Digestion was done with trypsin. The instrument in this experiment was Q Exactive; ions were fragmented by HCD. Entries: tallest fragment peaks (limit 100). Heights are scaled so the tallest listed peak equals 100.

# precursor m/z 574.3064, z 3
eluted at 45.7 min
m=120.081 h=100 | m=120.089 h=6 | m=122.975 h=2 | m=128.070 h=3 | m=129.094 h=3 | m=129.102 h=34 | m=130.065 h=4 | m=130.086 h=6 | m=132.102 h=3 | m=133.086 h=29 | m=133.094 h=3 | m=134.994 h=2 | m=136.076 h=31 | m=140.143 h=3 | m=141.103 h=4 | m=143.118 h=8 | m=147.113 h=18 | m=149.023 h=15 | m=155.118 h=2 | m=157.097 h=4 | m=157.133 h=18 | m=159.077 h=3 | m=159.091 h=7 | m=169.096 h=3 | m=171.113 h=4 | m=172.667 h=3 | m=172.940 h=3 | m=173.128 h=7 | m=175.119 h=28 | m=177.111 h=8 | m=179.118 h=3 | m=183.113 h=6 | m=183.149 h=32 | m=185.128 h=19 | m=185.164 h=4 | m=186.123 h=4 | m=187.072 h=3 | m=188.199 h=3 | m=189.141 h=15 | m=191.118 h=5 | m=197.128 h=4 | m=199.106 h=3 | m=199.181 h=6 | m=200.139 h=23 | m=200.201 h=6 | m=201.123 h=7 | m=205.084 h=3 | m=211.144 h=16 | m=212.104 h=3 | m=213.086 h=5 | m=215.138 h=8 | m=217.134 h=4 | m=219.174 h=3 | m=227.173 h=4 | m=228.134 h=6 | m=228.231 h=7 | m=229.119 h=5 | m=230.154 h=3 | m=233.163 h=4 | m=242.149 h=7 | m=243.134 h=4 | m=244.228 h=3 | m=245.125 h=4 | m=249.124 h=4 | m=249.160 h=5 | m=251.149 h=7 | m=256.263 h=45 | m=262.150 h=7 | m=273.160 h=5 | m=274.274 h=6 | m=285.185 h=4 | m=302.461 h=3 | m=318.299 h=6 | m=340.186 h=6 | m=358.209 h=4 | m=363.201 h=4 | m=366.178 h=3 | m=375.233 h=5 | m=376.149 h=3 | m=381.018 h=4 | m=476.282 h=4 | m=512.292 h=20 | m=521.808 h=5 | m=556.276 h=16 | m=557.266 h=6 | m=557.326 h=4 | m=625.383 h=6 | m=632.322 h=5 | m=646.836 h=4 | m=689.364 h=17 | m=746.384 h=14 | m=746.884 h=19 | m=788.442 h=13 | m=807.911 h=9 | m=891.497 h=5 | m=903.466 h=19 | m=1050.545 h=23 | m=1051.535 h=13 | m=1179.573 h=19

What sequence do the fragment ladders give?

Precursor record: m/z 574.3064 | charge 3+ | neutral mass 1719.897 Da.

y ions: C-terminus first, starting mass water plus a proton (19.018):
y1 175.119: +156.101 = R
y2 262.150: +87.031 = S
y3 375.233: +113.083 = L/I
y4 512.292: +137.059 = H
y5 625.383: +113.091 = L/I
y6 788.442: +163.059 = Y
y7 903.466: +115.024 = D
y8 1050.545: +147.079 = F
y9 1179.573: +129.028 = E
Intact peptide (MH+) less the final y ion: 541.33 = residues not identified by this step

What the steps support is <541.33>EFDYLHLSR; they leave the rest open. I and L are not distinguished.

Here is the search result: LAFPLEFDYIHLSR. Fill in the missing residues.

541.33 Da is LAFPL, whose residues add up to 541.326.
Total: 1719.898 Da calculated, 1719.897 Da from the precursor.

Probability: 99%
Peak assignments:
m/z 120.08: imm F
m/z 136.08: imm Y
m/z 157.13: a2
m/z 175.12: y1
m/z 179.12: y3-H2O++
m/z 185.13: b2
m/z 245.13: y2-NH3
m/z 262.15: y2
m/z 340.19: int. PLE
m/z 358.21: y3-NH3
m/z 375.23: y3
m/z 512.29: y4
m/z 625.38: y5
m/z 646.84: y10++
m/z 788.44: y6
m/z 903.47: y7
m/z 1050.55: y8
m/z 1179.57: y9